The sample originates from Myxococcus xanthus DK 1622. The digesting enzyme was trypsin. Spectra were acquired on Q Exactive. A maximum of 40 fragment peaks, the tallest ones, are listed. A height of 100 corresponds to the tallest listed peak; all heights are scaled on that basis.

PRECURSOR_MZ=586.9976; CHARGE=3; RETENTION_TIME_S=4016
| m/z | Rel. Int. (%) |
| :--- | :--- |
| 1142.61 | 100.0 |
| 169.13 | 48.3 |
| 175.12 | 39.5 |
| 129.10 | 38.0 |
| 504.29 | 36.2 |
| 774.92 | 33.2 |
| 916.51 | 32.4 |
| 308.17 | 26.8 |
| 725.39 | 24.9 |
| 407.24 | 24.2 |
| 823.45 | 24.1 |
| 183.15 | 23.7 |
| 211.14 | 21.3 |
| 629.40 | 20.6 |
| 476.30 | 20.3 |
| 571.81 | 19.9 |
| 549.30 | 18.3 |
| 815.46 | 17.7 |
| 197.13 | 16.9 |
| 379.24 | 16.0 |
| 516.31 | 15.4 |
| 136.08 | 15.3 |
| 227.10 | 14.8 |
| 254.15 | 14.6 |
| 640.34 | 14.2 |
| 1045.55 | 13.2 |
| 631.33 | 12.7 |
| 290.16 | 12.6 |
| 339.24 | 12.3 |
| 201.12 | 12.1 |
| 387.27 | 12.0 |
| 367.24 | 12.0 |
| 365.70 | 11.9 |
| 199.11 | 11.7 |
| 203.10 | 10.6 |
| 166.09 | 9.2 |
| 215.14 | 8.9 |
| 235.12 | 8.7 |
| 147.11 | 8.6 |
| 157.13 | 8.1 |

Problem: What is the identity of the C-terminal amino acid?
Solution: Arginine (R)

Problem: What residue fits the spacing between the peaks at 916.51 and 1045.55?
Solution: Difference 129.04, in line with glutamate (E) (residue mass 129.04).

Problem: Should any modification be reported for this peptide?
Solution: No modifications to list.

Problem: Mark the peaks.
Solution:
175.12: y1+
387.27: y3+
516.31: y4+
629.40: y5+
815.46: y7+
916.51: y8+
1045.55: y9+
1142.61: y10+
571.81: y10++
640.34: y11++
725.39: y13++
774.92: y14++
823.45: y15++
549.30: y15+++
211.14: b2+
367.24: b4+
631.33: y11-H2O++
183.15: a2+
339.24: a4+
169.13: internal PV-CO
197.13: internal PV
199.11: internal PE-CO
227.10: internal PE
235.12: internal HP
254.15: internal PVG
308.17: internal GLH
407.24: internal VGLH
504.29: internal PVGLH

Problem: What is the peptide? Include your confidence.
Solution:
* LPVGLHPETGELELVR, secure, 99%